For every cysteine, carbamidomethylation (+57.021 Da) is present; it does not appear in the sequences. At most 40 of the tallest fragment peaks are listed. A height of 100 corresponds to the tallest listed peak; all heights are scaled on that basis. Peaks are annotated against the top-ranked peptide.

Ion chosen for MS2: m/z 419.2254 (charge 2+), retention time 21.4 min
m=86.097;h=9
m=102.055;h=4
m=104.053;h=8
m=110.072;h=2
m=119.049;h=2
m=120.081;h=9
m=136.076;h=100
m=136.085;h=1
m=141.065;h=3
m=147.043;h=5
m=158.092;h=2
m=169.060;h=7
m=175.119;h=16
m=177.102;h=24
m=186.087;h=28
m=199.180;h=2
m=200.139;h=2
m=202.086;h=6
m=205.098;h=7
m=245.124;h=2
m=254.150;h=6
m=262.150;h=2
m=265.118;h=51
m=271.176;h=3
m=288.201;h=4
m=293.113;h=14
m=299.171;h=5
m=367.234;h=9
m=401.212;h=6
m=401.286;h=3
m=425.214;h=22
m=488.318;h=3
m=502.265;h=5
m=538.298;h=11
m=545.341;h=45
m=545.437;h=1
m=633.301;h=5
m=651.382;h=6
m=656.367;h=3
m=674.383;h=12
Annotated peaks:
ion	m/z
y1+ +R	175.12
y2+ +I	288.20
y3+ +L	401.29
y4+ +S	488.32
y5+ +G	545.34
y6+ +E	674.38
b2+ +YE	293.11
y1-NH3+	158.09
y2-NH3+	271.18
y6-H2O+	656.37
a2+	265.12
immonium L/I	86.10
immonium E	102.06
immonium Y	136.08
Hits:
- YEGSLIR	99%
Modifications: none | Calculated mass: 836.4392 Da | Precursor mass error: -3.5 ppm | Backbone bonds with an ion: 6 of 6 | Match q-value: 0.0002 | Protein match: Apolipophorin (PSYICH_LOCUS3168, A0A9P0CET2) | Taxon: Psylliodes chrysocephalus | Observed mass: 836.436 Da | Order not shown by the fragments: none

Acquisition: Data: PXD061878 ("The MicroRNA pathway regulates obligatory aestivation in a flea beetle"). The analysed material came from Psylliodes chrysocephalus. Conditions of this sample: material: whole body, adult females (pool of 4). The digesting enzyme was trypsin. Which instrument and fragmentation? Q Exactive and HCD.